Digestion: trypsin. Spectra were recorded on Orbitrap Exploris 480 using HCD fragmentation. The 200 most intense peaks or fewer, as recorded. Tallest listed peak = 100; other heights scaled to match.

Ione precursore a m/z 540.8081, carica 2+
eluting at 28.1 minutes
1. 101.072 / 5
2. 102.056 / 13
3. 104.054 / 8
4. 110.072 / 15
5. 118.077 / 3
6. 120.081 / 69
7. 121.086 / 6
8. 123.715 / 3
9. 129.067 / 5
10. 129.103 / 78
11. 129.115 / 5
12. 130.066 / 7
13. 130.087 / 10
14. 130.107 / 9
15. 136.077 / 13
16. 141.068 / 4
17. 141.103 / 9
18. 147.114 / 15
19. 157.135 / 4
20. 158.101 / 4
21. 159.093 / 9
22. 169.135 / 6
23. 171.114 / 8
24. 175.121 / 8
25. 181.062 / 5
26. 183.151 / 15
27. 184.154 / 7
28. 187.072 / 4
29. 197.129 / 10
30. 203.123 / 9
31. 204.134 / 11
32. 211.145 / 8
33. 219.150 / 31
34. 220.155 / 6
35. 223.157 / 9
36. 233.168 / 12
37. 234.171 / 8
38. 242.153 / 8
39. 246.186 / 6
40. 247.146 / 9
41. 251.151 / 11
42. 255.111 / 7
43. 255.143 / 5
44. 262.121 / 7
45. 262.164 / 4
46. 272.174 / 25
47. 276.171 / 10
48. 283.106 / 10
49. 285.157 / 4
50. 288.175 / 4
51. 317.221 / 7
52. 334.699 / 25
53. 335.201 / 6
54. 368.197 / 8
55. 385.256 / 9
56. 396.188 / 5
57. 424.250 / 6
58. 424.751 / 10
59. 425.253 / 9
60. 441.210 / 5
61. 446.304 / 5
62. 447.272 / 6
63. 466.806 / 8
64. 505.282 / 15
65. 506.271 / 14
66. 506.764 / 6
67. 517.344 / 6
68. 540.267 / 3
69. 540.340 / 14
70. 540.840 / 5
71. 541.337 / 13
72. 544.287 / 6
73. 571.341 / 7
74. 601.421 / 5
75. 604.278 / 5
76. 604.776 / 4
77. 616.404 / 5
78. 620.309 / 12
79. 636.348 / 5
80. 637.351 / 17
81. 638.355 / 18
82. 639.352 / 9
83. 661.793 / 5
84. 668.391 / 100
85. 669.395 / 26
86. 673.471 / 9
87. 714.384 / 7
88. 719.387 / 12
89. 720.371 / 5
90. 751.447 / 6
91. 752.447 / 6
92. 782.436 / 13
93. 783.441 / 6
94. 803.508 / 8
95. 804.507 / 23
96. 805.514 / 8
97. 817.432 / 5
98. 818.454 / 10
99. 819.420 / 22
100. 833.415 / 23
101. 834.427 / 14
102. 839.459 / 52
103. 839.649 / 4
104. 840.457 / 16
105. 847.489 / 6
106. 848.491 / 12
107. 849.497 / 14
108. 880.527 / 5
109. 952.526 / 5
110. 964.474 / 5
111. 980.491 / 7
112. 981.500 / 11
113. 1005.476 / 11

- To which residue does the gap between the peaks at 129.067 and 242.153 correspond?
  Here the gap is 113.086, a match for leucine or isoleucine (L/I) with its residue mass of 113.084.

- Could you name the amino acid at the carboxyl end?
  Arginine, R.

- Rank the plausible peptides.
  GALGNPWLPR
Estimated confidence: 0.99

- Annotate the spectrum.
  175.121 → y1
272.174 → y2
385.256 → y3
571.341 → y4
668.391 → y5
334.699 → y5^2
782.436 → y6
839.459 → y7
952.526 → y8
129.067 → b2
242.153 → b3
255.143 → y2-NH3
396.188 → b5-NH3
101.072 → a2
285.157 → int. LGN
129.115 → R immonium
159.093 → W immonium
335.201 → y5^2+i
669.395 → y5+i
783.441 → y6+i
840.457 → y7+i
Likely co-fragmented peptide: VFNVDGMLGK, 2+, precursor 540.28. Ions: y1 147.114, y2 204.134, b2 247.146, y3 317.221, y5 505.282, y6 620.309, y9 980.491